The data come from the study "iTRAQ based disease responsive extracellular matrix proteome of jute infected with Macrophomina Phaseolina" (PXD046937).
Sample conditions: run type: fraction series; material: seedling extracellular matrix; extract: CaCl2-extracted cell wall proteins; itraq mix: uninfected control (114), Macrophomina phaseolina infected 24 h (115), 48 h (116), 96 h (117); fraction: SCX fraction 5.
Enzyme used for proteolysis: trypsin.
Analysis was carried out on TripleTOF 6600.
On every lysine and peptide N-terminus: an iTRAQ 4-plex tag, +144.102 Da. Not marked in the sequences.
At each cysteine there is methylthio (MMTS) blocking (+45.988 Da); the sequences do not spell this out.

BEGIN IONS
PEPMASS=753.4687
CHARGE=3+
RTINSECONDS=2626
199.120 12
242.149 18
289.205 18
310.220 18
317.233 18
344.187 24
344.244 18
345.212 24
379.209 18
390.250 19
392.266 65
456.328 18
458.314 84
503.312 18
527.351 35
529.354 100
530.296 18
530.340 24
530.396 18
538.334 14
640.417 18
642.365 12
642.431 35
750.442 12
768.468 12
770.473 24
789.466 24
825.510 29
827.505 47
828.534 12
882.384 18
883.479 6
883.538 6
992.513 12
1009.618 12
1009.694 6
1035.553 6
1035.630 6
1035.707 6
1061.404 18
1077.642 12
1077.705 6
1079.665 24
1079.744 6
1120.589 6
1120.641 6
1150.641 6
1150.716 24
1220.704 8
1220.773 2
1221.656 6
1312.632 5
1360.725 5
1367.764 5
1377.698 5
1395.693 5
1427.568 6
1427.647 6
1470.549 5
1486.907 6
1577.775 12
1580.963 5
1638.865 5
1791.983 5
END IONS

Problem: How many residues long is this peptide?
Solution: Residue count: 19.

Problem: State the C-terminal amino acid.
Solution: Lysine (K).

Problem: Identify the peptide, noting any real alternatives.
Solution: {"SLLALQGPLAAPVLQHLTK": 0.99}

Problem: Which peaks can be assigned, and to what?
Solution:
529.354 → b4
458.314 → b3
392.266 → y2
827.505 → b7
642.431 → b5
345.212 → b2
770.473 → b6
1079.665 → y8
1150.716 → y9
242.149 → LQ internal
317.233 → a2
379.209 → LQH internal
883.538 → y6

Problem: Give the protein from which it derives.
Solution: Aminomethyltransferase (COLO4_31797, A0A1R3H3A5), residues 181 to 199.

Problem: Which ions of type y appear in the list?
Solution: y2, y6, y8 and y9.

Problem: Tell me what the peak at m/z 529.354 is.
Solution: The annotation at m/z 529.354 is b4, which stands for the first 4 residues (SLLA), charge 1+.